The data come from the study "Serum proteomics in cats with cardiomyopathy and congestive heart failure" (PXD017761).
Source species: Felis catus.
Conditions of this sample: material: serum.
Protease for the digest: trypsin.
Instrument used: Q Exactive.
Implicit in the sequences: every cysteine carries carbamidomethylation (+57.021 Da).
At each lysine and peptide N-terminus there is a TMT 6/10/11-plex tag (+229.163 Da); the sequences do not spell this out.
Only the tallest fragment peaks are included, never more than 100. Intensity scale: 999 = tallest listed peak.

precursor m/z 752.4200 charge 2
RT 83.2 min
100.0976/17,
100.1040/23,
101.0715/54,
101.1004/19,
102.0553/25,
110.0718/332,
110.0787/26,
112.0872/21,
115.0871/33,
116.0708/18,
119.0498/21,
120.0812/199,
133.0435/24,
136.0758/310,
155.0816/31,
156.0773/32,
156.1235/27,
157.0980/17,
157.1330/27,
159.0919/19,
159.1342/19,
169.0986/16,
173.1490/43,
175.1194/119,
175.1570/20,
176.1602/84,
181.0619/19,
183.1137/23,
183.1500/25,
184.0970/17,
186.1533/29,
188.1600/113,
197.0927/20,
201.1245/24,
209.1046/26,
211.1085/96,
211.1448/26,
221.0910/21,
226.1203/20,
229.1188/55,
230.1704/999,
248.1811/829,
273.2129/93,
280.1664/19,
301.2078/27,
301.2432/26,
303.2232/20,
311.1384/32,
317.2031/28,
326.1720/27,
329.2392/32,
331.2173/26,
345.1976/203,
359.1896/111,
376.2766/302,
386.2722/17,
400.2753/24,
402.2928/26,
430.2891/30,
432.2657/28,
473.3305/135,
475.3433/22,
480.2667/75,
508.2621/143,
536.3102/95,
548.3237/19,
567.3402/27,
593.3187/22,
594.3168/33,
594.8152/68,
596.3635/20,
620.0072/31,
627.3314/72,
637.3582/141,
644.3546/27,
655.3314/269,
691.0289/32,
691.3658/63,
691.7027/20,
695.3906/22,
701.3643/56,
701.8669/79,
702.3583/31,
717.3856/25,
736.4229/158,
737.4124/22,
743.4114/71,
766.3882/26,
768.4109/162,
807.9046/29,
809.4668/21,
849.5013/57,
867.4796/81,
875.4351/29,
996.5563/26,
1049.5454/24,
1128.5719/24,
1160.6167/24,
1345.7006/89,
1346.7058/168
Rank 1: DYFIVTCK (prob. 0.99)
Modifications: only the fixed ones; Molecular formula: C64[13C]8H112N12[15N]2O18S; Calculated mass: 1502.8209 Da; Precursor mass error: +3.0 ppm; Intensity explained: 46%; Backbone bonds with an ion: 7 of 7; Protein's organism: Felis catus; Precursor neutral mass: 1502.825 Da
Annotation: imm(F) = 120.0812 | imm(C(cam)) = 133.0435 | imm(Y) = 136.0758 | cleaved tag = 230.1704 | a1 = 317.2031 | b1 = 345.1976 | y1 = 376.2766 | a2 = 480.2667 | b2 = 508.2621 | y2 = 536.3102 | a3 = 627.3314 | y3 = 637.3582 | b3 = 655.3314 | y4 = 736.4229 | precursor-H2O 2+ = 743.4114 | b4 = 768.4109 | y5 = 849.5013 | b5 = 867.4796 | y6 = 996.5563 | b7 = 1128.5719